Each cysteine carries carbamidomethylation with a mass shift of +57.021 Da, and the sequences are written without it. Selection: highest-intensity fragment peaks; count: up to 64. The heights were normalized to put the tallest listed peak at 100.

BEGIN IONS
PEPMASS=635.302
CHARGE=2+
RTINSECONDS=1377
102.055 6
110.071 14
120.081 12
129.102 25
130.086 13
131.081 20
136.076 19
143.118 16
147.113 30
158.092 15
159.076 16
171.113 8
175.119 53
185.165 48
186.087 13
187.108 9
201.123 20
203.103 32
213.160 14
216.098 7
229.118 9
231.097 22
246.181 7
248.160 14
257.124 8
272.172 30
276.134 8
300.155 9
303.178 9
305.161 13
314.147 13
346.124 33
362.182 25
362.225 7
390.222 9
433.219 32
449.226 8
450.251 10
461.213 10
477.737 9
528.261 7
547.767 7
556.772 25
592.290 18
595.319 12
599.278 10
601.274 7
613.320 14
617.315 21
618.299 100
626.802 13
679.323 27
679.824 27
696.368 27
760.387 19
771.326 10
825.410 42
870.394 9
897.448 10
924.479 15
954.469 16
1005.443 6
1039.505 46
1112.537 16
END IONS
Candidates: {"TEDVETSVYAR": "99%"}
Matched intensity: 27% | Bonds covered: 6 of 10 | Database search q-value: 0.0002 | Taxon: Streptomyces albidoflavus | Measured neutral mass: 1268.589 Da | Order not fixed by the main ion series: T1-E2, S7-A10
Fragment ions: 102.055 -> imm E; 136.076 -> imm Y; 158.092 -> y1-NH3+; 175.119 -> y1+; 203.103 -> a2+; 231.097 -> b2+; 346.124 -> b3+; 595.319 -> y5+; 696.368 -> y6+; 825.410 -> y7+; 924.479 -> y8+; 1039.505 -> y9+

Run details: Digestion: trypsin. Spectra were acquired by HCD fragmentation; the instrument was Orbitrap Exploris 480.